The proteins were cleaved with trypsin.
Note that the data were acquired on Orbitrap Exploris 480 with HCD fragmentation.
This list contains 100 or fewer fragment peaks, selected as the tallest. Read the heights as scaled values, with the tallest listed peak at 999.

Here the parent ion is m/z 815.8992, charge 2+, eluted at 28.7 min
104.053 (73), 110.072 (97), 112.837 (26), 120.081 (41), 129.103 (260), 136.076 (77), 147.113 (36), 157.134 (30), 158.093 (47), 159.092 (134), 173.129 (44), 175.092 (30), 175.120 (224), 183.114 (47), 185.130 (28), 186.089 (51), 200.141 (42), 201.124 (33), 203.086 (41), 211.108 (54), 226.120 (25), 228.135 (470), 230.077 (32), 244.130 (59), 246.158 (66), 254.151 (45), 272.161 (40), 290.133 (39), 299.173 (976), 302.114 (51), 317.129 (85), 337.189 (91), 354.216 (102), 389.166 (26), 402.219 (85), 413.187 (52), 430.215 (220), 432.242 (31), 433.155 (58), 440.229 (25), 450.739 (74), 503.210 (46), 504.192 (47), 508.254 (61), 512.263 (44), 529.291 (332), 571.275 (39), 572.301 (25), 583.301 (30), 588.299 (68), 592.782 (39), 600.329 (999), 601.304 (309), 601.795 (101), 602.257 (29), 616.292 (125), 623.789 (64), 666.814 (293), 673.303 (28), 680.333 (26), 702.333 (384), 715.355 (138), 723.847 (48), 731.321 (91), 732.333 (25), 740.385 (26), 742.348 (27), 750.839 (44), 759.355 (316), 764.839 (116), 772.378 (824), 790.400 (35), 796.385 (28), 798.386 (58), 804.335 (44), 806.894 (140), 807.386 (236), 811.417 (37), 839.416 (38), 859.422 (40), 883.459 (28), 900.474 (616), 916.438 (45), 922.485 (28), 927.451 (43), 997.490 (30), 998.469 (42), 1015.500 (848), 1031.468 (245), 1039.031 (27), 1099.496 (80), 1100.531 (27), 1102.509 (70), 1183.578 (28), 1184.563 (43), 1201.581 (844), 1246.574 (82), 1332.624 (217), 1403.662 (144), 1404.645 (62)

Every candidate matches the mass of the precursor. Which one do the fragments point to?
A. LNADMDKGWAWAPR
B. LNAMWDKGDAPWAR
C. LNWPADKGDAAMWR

Candidate B. Ion matches (b and y): 12 for A, 26 for B and 6 for C.

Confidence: 99%
Marked peaks: 104.05 -> imm(M), 158.09 -> y1-NH3, 159.09 -> imm(W), 175.09 -> AM-CO internal, 175.12 -> y1, 186.09 -> NA internal, 200.14 -> a2, 203.09 -> AM internal, 211.11 -> b2-NH3, 228.14 -> b2, 244.13 -> DK internal, 246.16 -> y2, 299.17 -> b3, 302.11 -> WD internal, 317.13 -> NAM internal, 389.17 -> AMW internal, 402.22 -> a4, 413.19 -> b4-NH3, 430.22 -> b4, 432.24 -> y3, 433.16 -> MWD internal, 450.74 -> y8++, 503.21 -> NAMW internal, 504.19 -> AMWD internal, 508.25 -> y9++, 512.26 -> y4-NH3, 529.29 -> y4, 583.30 -> y5-NH3, 588.30 -> a5, 592.78 -> y10-NH3++, 600.33 -> y5, 616.29 -> b5, 666.81 -> y11++, 702.33 -> y12++, 715.36 -> y6, 731.32 -> b6, 750.84 -> y13-NH3++, 759.36 -> y13++, 772.38 -> y7, 806.89 -> prec-H2O++, 807.39 -> prec-NH3++, 859.42 -> b7, 900.47 -> y8, 916.44 -> b8, 997.49 -> y9-H2O, 998.47 -> y9-NH3, 1015.50 -> y9, 1031.47 -> b9, 1102.51 -> b10, 1183.58 -> y10-H2O, 1184.56 -> y10-NH3, 1201.58 -> y10, 1332.62 -> y11, 1403.66 -> y12